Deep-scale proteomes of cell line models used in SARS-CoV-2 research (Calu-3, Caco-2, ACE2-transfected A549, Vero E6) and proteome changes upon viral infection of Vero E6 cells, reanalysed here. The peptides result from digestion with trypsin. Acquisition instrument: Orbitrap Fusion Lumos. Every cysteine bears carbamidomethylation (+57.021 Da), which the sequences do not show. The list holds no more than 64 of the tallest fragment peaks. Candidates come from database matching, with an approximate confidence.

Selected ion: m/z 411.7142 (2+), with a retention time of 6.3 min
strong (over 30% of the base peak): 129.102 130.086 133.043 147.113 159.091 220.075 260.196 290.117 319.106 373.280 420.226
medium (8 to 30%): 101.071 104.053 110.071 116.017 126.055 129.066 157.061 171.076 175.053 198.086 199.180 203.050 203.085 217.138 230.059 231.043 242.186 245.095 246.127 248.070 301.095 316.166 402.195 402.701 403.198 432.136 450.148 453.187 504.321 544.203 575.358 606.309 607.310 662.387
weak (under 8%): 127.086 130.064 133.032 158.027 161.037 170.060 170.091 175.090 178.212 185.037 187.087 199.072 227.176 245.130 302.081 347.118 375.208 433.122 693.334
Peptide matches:
1. CSAMILK [very strong]
Mods: only the fixed ones
Theoretical neutral mass: 821.4139 Da
Explained intensity: 66%
Bonds covered: 6 of 6
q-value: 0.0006
Measured neutral mass: 821.414 Da
Ion assignments:
147.113: y1
260.196: y2
373.280: y3
504.321: y4
575.358: y5
662.387: y6
248.070: b2
319.106: b3
450.148: b4
129.102: y1-H2O
130.086: y1-NH3
242.186: y2-H2O
230.059: b2-H2O
301.095: b3-H2O
432.136: b4-H2O
133.043: a1
220.075: a2
403.198: parent-NH3(2+)
175.090: int(AM-CO)
199.180: int(IL-CO)
203.085: int(AM)
217.138: int(MI-CO)
227.176: int(IL)
245.130: int(MI)
290.117: int(SAM)
316.166: int(AMI)
104.053: Imm-M